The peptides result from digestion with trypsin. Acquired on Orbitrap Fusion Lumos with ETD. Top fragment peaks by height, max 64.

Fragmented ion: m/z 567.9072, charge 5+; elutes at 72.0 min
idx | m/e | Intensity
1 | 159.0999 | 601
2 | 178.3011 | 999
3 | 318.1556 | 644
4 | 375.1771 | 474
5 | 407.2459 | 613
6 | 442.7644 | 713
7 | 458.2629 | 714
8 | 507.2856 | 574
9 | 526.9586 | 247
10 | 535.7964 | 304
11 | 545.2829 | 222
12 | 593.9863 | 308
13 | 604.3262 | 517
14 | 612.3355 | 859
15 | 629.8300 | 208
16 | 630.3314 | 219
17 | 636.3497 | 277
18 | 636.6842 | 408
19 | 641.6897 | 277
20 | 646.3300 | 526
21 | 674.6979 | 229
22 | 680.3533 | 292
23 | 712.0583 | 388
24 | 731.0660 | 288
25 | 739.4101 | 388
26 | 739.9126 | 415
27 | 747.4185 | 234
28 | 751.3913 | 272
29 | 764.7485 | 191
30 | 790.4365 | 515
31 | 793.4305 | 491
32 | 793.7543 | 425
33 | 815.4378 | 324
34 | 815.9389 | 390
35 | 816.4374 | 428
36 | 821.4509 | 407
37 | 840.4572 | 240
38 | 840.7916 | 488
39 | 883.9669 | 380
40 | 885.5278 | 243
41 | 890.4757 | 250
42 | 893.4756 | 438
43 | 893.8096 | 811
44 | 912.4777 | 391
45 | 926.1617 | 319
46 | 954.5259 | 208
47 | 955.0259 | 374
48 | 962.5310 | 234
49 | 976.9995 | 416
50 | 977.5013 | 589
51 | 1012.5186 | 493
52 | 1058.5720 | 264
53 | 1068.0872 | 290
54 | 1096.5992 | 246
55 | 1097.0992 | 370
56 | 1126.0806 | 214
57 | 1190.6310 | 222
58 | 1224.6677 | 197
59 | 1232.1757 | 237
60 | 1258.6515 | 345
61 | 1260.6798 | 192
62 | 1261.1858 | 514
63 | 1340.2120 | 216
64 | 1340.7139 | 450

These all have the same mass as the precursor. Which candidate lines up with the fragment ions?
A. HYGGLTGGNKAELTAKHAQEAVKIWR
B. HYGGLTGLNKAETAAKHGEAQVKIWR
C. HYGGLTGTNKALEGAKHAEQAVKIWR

Selected: B, HYGGLTGLNKAETAAKHGEAQVKIWR. How many c and z ions match? 17 for A, 33 for B and 20 for C.

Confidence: 0.99
Peak labels:
c25 3+ isotope: 893.8096
z3: 458.2629
z7 2+: 442.7644
c2: 318.1556
z6 2+: 407.2459
z1: 159.0999
c19 2+ isotope: 977.5013
z8 2+: 507.2856
c6: 646.3300
z10 2+: 604.3262
c20 2+: 1012.5186
z24 3+ isotope: 840.7916
c3: 375.1771
c25 3+: 893.4756
c8: 816.4374
c23 3+: 793.7543
c19 2+: 976.9995
z13 2+ isotope: 739.9126
z17 3+ isotope: 636.6842
z23 3+: 821.4509
c18 2+: 912.4777
c16 2+ isotope: 815.9389
z13 2+: 739.4101
z19 3+: 712.0583
c17 2+: 883.9669
c12: 1258.6515
c16 2+: 815.4378
z9 2+: 535.7964
c13 2+: 680.3533
z20 3+: 731.0660
z17 3+: 636.3497
c15 2+: 751.3913
c10: 1058.5720
z14 3+: 526.9586
z7+H: 885.5278
z24 3+: 840.4572
c5: 545.2829
c12 2+ isotope: 630.3314
c22 2+: 1126.0806
c12 2+: 629.8300
z21 3+: 764.7485